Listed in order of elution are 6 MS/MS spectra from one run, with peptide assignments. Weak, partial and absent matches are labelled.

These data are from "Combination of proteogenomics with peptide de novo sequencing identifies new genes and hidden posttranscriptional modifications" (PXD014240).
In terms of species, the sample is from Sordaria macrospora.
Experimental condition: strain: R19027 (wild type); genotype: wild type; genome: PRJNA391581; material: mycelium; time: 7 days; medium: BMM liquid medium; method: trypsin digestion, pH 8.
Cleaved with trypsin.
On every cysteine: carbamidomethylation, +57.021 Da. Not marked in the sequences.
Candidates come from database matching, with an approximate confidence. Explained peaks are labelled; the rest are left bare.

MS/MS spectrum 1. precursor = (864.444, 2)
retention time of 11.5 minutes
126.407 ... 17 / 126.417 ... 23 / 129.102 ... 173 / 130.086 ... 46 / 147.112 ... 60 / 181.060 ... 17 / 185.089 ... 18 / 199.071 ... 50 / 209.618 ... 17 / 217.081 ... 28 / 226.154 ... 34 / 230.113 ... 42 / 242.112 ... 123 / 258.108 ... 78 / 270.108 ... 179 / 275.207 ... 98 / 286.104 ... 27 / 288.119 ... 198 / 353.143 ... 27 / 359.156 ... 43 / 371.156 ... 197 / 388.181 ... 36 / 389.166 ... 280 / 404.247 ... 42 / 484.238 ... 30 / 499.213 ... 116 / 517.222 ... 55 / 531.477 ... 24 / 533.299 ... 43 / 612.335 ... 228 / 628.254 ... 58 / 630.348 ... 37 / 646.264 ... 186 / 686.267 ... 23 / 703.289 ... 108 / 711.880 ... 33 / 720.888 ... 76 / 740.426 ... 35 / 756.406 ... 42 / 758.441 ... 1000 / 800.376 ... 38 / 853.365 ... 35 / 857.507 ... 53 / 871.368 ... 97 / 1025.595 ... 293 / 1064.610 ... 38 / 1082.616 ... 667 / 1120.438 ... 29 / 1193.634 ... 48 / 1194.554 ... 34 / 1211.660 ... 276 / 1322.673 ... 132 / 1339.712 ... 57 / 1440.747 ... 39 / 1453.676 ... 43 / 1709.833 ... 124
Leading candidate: not identified
Neutral mass: 1726.873 Da

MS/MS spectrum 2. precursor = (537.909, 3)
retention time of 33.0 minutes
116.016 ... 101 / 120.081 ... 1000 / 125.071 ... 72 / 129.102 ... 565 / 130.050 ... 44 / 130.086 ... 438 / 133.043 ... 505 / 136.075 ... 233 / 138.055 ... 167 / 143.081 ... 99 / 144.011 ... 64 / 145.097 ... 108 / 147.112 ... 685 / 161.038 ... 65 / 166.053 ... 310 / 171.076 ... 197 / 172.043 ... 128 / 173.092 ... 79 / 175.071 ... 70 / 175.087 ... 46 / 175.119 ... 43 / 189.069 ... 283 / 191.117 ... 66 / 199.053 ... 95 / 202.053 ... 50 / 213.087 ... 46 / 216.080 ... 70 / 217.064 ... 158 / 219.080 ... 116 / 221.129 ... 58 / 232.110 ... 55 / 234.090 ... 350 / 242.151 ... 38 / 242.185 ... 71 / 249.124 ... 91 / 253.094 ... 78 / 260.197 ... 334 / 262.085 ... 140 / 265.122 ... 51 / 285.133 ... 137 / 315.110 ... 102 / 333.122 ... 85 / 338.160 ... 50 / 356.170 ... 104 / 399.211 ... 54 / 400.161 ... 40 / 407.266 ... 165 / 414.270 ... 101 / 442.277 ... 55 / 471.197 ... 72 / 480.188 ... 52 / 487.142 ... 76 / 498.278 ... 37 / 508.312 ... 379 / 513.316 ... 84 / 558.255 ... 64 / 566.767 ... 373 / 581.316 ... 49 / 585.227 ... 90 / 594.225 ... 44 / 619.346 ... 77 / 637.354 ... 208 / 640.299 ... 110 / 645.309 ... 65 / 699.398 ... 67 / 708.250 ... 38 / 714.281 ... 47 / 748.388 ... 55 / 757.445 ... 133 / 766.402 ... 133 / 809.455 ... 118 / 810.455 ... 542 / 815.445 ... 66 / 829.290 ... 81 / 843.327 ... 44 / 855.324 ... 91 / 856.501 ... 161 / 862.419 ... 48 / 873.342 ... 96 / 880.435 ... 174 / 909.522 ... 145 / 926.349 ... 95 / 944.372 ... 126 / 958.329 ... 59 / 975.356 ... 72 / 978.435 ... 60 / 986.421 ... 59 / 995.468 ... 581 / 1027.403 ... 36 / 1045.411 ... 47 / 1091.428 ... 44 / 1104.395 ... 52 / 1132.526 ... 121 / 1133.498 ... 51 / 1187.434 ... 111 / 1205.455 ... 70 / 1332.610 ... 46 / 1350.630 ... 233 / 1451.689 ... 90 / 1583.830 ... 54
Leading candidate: none found
Neutral mass: 1610.705 Da

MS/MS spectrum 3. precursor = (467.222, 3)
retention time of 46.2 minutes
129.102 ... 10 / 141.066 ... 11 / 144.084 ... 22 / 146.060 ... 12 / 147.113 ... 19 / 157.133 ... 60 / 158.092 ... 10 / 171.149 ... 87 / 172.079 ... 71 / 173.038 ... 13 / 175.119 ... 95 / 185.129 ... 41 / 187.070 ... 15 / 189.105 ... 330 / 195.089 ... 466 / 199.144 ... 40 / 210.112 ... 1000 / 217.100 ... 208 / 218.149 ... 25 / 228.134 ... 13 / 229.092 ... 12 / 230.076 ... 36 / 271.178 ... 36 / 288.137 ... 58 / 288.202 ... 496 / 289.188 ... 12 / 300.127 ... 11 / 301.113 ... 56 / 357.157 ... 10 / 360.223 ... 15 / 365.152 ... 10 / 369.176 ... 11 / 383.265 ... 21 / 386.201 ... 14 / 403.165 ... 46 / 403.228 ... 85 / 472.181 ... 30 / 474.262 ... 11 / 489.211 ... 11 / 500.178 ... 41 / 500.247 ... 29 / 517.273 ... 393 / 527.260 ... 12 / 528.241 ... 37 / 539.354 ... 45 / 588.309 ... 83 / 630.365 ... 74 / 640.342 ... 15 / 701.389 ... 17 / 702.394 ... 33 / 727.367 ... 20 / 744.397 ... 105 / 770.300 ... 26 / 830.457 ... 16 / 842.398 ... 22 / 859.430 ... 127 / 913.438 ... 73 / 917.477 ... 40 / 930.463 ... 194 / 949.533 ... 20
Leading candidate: none found
Neutral mass: 1398.644 Da

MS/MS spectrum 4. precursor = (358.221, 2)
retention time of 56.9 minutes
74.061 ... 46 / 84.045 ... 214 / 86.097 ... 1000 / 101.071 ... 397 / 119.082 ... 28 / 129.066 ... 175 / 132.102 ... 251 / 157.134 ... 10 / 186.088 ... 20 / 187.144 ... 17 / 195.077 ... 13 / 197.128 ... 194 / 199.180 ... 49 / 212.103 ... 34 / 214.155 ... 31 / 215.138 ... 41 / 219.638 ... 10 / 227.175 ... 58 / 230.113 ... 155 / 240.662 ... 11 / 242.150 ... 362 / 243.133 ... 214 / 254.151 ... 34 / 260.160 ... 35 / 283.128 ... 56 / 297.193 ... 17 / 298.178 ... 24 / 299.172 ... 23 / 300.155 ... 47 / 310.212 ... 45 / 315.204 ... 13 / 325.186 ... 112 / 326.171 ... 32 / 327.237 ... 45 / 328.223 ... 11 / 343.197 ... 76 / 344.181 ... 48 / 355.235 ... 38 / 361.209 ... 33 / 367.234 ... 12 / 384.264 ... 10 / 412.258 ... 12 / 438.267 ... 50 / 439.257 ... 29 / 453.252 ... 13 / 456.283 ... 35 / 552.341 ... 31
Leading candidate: no peptide assigned
Neutral mass: 714.427 Da

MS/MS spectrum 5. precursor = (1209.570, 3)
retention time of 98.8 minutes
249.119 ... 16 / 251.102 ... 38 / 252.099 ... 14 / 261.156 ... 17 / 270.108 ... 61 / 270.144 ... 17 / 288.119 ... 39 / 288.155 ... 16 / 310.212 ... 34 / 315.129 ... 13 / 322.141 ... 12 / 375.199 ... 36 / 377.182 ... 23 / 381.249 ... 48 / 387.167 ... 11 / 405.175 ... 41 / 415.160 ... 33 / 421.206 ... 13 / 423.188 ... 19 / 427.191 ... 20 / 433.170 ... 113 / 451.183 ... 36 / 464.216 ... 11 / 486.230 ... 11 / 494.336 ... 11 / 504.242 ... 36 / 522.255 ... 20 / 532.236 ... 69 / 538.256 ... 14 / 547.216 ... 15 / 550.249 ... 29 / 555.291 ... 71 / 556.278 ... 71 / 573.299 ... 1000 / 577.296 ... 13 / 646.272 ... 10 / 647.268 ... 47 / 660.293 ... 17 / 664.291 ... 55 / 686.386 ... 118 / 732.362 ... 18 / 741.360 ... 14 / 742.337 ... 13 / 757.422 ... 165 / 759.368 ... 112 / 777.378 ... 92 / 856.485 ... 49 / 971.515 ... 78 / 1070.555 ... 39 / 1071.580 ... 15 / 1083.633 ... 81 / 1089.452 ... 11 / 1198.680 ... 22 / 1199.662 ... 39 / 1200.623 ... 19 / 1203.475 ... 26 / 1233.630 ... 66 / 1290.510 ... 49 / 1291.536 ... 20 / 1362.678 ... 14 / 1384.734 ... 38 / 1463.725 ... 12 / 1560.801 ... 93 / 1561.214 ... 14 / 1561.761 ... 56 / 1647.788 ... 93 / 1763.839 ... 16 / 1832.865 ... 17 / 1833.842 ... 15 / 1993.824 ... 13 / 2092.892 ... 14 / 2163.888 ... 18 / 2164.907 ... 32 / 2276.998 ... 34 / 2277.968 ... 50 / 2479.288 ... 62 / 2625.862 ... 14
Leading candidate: no confident match
Neutral mass: 3625.688 Da

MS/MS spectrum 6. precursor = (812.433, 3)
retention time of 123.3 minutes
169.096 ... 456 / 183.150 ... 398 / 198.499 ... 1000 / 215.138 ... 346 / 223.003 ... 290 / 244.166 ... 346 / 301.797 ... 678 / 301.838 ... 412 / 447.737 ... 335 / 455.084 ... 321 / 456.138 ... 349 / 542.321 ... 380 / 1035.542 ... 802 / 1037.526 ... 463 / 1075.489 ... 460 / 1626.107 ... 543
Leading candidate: unidentified
Neutral mass: 2434.277 Da